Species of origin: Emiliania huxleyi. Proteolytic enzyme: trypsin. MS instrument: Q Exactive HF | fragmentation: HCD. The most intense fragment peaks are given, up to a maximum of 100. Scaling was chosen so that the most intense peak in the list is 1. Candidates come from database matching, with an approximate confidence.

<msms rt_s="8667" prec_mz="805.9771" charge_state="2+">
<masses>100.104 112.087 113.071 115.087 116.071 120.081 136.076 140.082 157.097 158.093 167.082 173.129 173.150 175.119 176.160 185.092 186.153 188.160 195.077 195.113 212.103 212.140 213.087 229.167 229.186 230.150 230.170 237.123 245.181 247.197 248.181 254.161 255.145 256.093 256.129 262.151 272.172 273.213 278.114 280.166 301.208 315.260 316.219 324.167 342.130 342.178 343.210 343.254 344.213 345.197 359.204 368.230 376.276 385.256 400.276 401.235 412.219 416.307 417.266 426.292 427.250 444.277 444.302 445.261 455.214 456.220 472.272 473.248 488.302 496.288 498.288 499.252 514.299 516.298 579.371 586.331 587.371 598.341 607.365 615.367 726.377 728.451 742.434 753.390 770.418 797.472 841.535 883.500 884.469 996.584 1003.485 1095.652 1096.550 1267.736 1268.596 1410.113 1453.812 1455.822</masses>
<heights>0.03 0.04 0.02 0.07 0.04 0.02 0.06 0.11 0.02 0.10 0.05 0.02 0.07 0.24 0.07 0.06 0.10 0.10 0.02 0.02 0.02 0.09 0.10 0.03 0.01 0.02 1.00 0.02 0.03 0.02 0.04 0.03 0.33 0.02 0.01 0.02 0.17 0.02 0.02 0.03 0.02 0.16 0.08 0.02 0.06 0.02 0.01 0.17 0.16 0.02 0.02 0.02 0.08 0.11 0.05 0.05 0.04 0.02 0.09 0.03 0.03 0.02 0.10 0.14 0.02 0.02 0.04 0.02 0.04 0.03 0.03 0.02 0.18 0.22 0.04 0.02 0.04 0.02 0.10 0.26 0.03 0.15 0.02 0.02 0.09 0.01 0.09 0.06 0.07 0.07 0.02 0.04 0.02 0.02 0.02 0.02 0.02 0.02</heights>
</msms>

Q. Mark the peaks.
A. 230.170: tag ion; 255.145: y2-NH3+; 615.367: b4+; 175.119: y1+; 516.298: b3+; 272.172: y2+; 344.213: b1+; 728.451: b5+; 445.261: b2+; 158.093: y1-NH3+; 841.535: b6+; 770.418: y7+; 417.266: a2+; 316.219: a1+; 996.584: y9+; 883.500: y8+; 488.302: a3+; 1095.652: y10+; 412.219: int PSLN; 112.087: R-NH3 immonium; 587.371: a4+; 427.250: b2-H2O+; 498.288: b3-H2O+; 254.161: y2-H2O+; 456.220: y4-NH3+; 586.331: y5+; 753.390: y7-NH3+; 359.204: y3+; 342.178: y3-NH3+; 473.248: y4+; 1267.736: y12+; 499.252: int PSLNS; 598.341: b4-NH3+

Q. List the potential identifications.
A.
1. [TMT6plex]-NTAVILPSLNSPR (confidence 99%)
Looks chimeric with: [TMT6plex]-LTYYNPDELPR (2+), giving 385.256: y3+; 444.302: b2+; 514.299: y4+; 607.365: b3+; 726.377: y6+; 884.469: b5+; 1003.485: y8+; 1096.550: b7+